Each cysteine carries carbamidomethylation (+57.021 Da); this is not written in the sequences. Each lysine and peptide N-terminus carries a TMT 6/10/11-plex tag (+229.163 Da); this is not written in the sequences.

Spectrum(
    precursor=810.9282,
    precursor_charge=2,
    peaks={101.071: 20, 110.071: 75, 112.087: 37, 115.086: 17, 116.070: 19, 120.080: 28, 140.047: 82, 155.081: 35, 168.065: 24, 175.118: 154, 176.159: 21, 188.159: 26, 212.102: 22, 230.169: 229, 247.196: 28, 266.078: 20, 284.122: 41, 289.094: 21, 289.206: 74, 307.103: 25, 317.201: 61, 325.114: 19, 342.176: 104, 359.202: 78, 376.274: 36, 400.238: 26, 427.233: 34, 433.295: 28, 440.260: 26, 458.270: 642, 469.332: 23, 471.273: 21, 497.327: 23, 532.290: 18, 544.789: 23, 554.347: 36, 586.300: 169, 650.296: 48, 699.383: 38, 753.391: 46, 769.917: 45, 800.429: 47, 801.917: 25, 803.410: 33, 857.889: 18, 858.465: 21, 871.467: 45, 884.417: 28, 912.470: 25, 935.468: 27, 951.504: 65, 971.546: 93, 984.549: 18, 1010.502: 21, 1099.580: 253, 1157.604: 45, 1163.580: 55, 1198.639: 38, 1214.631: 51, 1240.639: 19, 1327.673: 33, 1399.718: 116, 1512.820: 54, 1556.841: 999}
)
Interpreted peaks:
- imm. R-NH3, 112.087
- y1, 175.118
- cleaved tag, 230.169
- a1, 289.206
- b1, 317.201
- y3-NH3, 342.176
- y3, 359.202
- b2-CH4SO, 400.238
- y4-H2O, 440.260
- y4, 458.270
- b3-CH4SO, 471.273
- b4-CH4SO, 586.300
- b4, 650.296
- b5-CH4SO, 699.383
- b6-CH4SO, 800.429
- prec-H2O^2+, 801.917
- y8, 858.465
- b7-CH4SO, 871.467
- b7, 935.468
- y9, 971.546
- b8-CH4SO, 984.549
- b9-CH4SO, 1099.580
- y11, 1157.604
- b9, 1163.580
- b10-CH4SO, 1198.639
Candidate: SM(ox)ADLTAIDVPSR
Conf.: 0.99
Elemental formula: C65[13C]4H118N17[15N]O24S | Mass error: +1.7 ppm | Intensity explained: 51% | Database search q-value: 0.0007 | From protein: NADH dehydrogenase [ubiquinone] iron-sulfur protein 3, mitochondrial (NEMVEDRAFT_v1g25207, A7SGV0) | Protein's organism: Nematostella vectensis | Observed mass: 1619.842 Da | Residues the ladder does not order: A3-D4, T6-A7, I8-D9, P11-S12

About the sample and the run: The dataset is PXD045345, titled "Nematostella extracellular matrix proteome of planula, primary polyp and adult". The sample comes from Nematostella vectensis. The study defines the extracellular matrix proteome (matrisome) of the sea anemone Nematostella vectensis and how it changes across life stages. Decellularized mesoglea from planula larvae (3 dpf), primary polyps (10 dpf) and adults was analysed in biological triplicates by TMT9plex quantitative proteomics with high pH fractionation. Experimental condition: material: decellularized mesoglea (extracellular matrix). Proteins were proteolysed with trypsin. Mass spectrometer used: Q Exactive.